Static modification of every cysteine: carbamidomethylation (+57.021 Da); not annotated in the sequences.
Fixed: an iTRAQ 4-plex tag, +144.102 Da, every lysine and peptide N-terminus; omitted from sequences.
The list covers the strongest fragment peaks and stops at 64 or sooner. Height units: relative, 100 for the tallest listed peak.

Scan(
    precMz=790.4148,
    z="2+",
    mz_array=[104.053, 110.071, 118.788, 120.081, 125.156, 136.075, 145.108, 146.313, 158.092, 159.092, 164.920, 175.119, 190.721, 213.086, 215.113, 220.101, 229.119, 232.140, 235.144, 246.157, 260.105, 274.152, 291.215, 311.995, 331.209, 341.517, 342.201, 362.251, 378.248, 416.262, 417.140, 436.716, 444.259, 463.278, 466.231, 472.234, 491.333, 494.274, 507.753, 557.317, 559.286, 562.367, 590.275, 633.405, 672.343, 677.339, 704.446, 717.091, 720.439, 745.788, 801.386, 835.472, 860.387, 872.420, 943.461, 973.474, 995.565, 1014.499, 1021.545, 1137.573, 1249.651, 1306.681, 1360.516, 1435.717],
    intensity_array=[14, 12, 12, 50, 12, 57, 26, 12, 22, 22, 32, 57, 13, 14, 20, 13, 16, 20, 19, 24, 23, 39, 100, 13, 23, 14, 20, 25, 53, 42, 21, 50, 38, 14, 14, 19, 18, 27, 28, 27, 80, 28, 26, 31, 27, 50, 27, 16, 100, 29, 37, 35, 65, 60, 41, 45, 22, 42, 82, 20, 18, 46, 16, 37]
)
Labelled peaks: 175.119 (y1) | 232.140 (y2) | 331.209 (y3) | 494.274 (y4) | 720.439 (y6) | 835.472 (y7) | 1021.545 (y8) | 1249.651 (y10) | 1306.681 (y11) | 274.152 (b1) | 444.259 (b3) | 559.286 (b4) | 860.387 (b6) | 973.474 (b7) | 158.092 (y1-NH3) | 215.113 (y2-NH3) | 246.157 (a1) | 416.262 (a3) | 229.119 (int. LD) | 342.201 (int. DLI) | 417.140 (int. DWD) | 136.075 (imm. Y) | 159.092 (imm. W) | 145.108 (intact tag)
Plausible peptides:
* EGLDWDLIYVGR (99%)
Modifications: only the fixed ones; Formula: C70[13C]3H110N17[15N]O21; Calculated monoisotopic mass: 1578.8164 Da; Observed mass: 1578.815 Da

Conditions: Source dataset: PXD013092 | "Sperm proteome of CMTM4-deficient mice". Organism: Mus musculus. Conditions of this sample: material: sperm; itraq mix: Cmtm4 knockout and wild type. Proteins were digested with trypsin. The measurements were made on Q Exactive.